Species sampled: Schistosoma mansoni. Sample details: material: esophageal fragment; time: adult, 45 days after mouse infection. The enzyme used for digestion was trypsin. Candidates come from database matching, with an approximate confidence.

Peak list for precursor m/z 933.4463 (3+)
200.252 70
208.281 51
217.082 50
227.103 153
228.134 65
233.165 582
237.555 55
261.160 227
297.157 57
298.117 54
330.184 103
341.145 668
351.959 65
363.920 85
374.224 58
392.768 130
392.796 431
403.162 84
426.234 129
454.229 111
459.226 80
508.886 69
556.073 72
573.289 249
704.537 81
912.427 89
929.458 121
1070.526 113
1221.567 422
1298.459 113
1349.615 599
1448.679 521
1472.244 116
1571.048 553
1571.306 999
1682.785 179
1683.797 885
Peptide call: LFSEWPENISFVQEYNEIFNHR [90%]
Theoretical neutral mass: 2797.3136 Da
Mass error: +1.2 ppm
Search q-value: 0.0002
Protein match: N-terminal acetlytransferase-related (G4VJK0)
Organism: Schistosoma mansoni
Neutral mass: 2797.317 Da
Stretches of unproven order: L1-F2, S3-I9, S10-F11, E14-Y15, N16-I18, F19-R22
Fragment ions:
341.145 → PEN internal
1349.615 → y10
233.165 → a2
1448.679 → y11
1221.567 → y9
573.289 → y4
261.160 → b2
1682.785 → y13
929.458 → y7
454.229 → PENI internal
330.184 → b3-H2O
912.427 → y7-NH3
403.162 → SEW internal
459.226 → b4-H2O